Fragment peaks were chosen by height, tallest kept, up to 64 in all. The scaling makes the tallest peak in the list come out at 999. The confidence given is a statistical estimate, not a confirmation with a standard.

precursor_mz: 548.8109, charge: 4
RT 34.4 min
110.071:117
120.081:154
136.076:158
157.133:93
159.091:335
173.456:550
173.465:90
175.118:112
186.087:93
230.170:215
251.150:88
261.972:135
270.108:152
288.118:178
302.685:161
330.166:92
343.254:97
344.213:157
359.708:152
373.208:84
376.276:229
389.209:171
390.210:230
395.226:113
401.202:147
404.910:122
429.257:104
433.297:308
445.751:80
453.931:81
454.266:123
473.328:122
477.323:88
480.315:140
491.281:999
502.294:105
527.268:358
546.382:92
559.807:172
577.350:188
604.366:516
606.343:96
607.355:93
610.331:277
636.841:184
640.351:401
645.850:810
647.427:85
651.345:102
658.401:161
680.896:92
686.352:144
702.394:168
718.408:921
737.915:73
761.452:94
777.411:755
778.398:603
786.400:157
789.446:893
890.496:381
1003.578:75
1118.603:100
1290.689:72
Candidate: [TMT6plex]-NFLNAIATDIIHLHSQR 0.99
Modified residues: a TMT 6/10/11-plex tag on the N-terminus
Chemical formula: C95[13C]4H159N28[15N]O27
Theoretical neutral mass: 2191.2065 Da
Intensity explained: 65%
Backbone bonds with an ion: 15 of 16
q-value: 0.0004
Source protein: ATP-binding cassette sub-family F member 3 (ABCF3, Q9NUQ8)
Position in protein: 385-401
Fragment assignments:
110.071:117 "immonium H"
120.081:154 "immonium F"
136.076:158 "unassigned"
157.133:93 "unassigned"
159.091:335 "unassigned"
173.456:550 "unassigned"
173.465:90 "unassigned"
175.118:112 "y1"
186.087:93 "NA internal"
230.170:215 "intact tag"
251.150:88 "IH internal"
261.972:135 "unassigned"
270.108:152 "ATD-H2O internal"
288.118:178 "ATD internal"
302.685:161 "unassigned"
330.166:92 "TDI internal"
343.254:97 "unassigned"
344.213:157 "b1"
359.708:152 "unassigned"
373.208:84 "unassigned"
376.276:229 "unassigned"
389.209:171 "y6(2+)"
390.210:230 "y3"
395.226:113 "unassigned"
401.202:147 "IATD internal"
404.910:122 "unassigned"
429.257:104 "unassigned"
433.297:308 "unassigned"
445.751:80 "y7(2+)"
453.931:81 "unassigned"
454.266:123 "unassigned"
473.328:122 "unassigned"
477.323:88 "unassigned"
480.315:140 "unassigned"
491.281:999 "b2"
502.294:105 "y8(2+)"
527.268:358 "y4"
546.382:92 "unassigned"
559.807:172 "y9(2+)"
577.350:188 "unassigned"
604.366:516 "b3"
606.343:96 "unassigned"
607.355:93 "unassigned"
610.331:277 "y10(2+)"
636.841:184 "y11-H2O(2+)"
640.351:401 "y5"
645.850:810 "y11(2+)"
647.427:85 "unassigned"
651.345:102 "unassigned"
658.401:161 "unassigned"
680.896:92 "unassigned"
686.352:144 "unassigned"
702.394:168 "y12(2+)"
718.408:921 "b4"
737.915:73 "y13(2+)"
761.452:94 "a5"
777.411:755 "y6"
778.398:603 "unassigned"
786.400:157 "unassigned"
789.446:893 "b5"
890.496:381 "y7"
1003.578:75 "y8"
1118.603:100 "y9"
1290.689:72 "y11"

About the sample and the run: Source organism: Homo sapiens. Protein digestion was performed with trypsin. Spectra were recorded on Orbitrap Fusion using HCD fragmentation.